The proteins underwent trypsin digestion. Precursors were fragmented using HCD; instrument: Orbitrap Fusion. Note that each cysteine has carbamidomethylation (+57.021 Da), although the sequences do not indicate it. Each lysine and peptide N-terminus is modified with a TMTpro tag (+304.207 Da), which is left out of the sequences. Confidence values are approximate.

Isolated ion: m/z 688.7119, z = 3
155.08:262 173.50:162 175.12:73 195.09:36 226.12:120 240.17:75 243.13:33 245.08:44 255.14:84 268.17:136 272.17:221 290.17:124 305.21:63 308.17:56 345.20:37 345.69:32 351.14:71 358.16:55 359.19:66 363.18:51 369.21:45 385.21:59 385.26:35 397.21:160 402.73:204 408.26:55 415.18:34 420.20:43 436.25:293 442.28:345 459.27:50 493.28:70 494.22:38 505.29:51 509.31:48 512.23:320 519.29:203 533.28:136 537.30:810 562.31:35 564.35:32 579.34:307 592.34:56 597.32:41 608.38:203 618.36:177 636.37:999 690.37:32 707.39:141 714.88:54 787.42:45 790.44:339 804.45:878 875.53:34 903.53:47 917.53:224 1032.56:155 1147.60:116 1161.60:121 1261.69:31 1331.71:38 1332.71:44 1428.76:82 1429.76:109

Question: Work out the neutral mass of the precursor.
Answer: 2063.114 Da. Working: subtract the proton mass 1.00728 from the m/z, then multiply by 3.

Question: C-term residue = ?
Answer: R, that is, arginine.

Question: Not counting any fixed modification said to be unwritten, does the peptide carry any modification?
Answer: No modifications to list.

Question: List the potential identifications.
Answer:
- MTVPGLEDLPQHGLPR, probability 99%

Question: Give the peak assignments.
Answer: internal PG = 155.08; y1 = 175.12; internal HG = 195.09; internal PQ = 226.12; internal LE = 243.13; internal ED = 245.08; y2-NH3 = 255.14; internal PGL = 268.17; y2 = 272.17; y5++ = 290.17; whole tag = 305.21; internal HGL = 308.17; y6-NH3++ = 345.69; internal LED = 358.16; internal PQH = 363.18; y3 = 385.26; internal PGLE = 397.21; y7++ = 402.73; a1 = 408.26; internal GLED = 415.18; internal PQHG = 420.20; b1 = 436.25; y4 = 442.28; y8++ = 459.27; a2 = 509.31; internal PGLED = 512.23; b2-H2O = 519.29; internal PQHGL = 533.28; b2 = 537.30; y5-NH3 = 562.31; y5 = 579.34; a3 = 608.38; b3-H2O = 618.36; b3 = 636.37; y6-NH3 = 690.37; y6 = 707.39; y13++ = 714.88; y7-NH3 = 787.42; b5 = 790.44; y7 = 804.45; a6 = 875.53; b6 = 903.53; y8 = 917.53; precursor++ = 1032.56; b8 = 1147.60; y10 = 1161.60; y12 = 1331.71; y12 isotope = 1332.71; y13 = 1428.76; y13 isotope = 1429.76

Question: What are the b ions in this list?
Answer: b1, b2, b3, b5, b6 and b8.

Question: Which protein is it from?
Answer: Fatty acid synthase (Fasn, P12785), residues 1160 to 1175.

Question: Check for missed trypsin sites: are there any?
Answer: None present.

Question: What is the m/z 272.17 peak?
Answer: m/z 272.17 is identified as y2, representing the last 2 residues (PR), charge 1+.